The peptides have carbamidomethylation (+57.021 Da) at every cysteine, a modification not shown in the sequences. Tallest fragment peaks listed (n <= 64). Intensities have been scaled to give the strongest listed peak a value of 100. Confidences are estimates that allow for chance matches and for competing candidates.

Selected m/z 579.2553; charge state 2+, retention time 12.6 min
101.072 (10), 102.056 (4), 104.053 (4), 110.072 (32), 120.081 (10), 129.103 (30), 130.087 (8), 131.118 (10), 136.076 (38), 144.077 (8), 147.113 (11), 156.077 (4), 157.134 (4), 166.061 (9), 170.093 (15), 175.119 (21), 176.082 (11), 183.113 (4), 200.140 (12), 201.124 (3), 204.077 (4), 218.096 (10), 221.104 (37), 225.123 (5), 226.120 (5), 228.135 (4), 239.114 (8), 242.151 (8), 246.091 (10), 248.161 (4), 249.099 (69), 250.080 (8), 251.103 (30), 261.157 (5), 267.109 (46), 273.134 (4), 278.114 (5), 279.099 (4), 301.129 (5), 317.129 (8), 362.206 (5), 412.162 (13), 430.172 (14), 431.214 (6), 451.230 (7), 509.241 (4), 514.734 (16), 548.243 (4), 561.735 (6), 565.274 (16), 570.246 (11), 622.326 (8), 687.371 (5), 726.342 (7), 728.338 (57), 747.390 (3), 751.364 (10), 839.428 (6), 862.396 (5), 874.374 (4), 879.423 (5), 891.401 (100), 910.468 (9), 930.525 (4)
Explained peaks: 102.056 a1, 110.072 immonium H, 120.081 immonium F, 136.076 immonium Y, 175.119 y1, 239.114 a2, 249.099 b2-H2O, 267.109 b2, 273.134 int HY-CO, 278.114 int YN, 301.129 int HY, 412.162 b3-H2O, 430.172 b3, 451.230 y3, 514.734 y7++, 548.243 y4-NH3, 565.274 y4, 570.246 precursor-H2O++, 728.338 y5, 874.374 y6-NH3, 891.401 y6
Putative IDs:
  EHYYNFER | firm
PTMs: none; Elemental formula: C53H68N14O16; Calculated mass: 1156.4938 Da; Explained intensity: 57%; Backbone bonds with an ion: 6 of 7; Precursor neutral mass: 1156.496 Da; Order not shown by the fragments: F6-E7

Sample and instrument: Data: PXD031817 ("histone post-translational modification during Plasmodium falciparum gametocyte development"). The sample is from Plasmodium falciparum 3D7. Digestion enzyme: trypsin. The experiment used Q Exactive Plus as its mass spectrometer.